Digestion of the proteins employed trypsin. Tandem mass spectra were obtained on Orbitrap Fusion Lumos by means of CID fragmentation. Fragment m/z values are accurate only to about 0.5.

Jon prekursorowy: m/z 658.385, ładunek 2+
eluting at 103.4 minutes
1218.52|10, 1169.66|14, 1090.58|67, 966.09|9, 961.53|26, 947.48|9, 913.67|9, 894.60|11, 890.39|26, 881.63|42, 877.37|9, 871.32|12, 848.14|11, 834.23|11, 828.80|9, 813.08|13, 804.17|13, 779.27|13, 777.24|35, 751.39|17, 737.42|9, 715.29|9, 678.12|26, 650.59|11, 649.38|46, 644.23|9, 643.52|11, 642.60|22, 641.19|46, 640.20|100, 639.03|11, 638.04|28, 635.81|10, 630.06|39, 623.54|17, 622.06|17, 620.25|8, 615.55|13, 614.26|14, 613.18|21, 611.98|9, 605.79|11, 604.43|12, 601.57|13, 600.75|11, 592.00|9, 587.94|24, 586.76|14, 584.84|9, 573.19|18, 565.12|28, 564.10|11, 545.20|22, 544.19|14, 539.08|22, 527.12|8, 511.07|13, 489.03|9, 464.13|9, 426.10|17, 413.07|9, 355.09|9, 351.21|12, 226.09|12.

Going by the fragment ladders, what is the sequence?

Precursor neutral mass is 1314.755 Da (m/z 658.385, charge state 2+).

Starting from water plus a proton (19.018), the y series reads from the C-terminus:
y 351.21: +332.19 = a gap of unknown composition
y 464.13: +112.92 = L/I
y 565.12: +100.99 = T
y 678.12: +113.00 = L/I
y 777.24: +99.12 = V
y 890.39: +113.15 = L/I
y 961.53: +71.14 = A
y 1090.58: +129.05 = E
y 1218.52: +127.94 = K/Q
Beyond the last y ion, up to the whole peptide (MH+): 97.24 = P

From a start of one proton (1.007), the b ions read from the N-terminal end:
b2 226.09: +225.08 = possibly K/Q + P (order not shown)
b3 355.09: +129.00 = E
b4 426.10: +71.01 = A
b5 539.08: +112.98 = L/I
b6 638.04: +98.96 = V
b7 751.39: +113.35 = L/I
b 1169.66: +418.27 = a gap of unknown composition
Last b ion to whole peptide (MH+, less water): 128.09 = K/Q

Given the precursor mass, the b ion at 1169.66 and the y ion at 351.21 break bonds that are 204.10 apart: possibly F + G, or G + M(+15.99) (order not shown)

So far the sequence reads P(K/Q)EALVLTL<gap 204.10>(K/Q), with masses in place of the unread parts. L = Leu or Ile.

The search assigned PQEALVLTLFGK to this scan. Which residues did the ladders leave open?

FG accounts for the 204.10 gap (calc. 204.090).
Total: 1314.755 Da calculated, 1314.755 Da from the precursor.

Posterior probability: 0.99
Fragment ions:
y10: 1090.58
precursor-H2O^2+: 649.38
y7: 777.24
y5: 565.12
b6: 638.04
y8: 890.39
y9: 961.53
y6: 678.12
b5: 539.08
b7: 751.39
b4: 426.10
b11: 1169.66
a5: 511.07
y3: 351.21
b2: 226.09
b8-H2O: 834.23
b6 M+1: 639.03
y11: 1218.52
y4: 464.13
b3: 355.09
b9-H2O: 947.48
b6-H2O: 620.25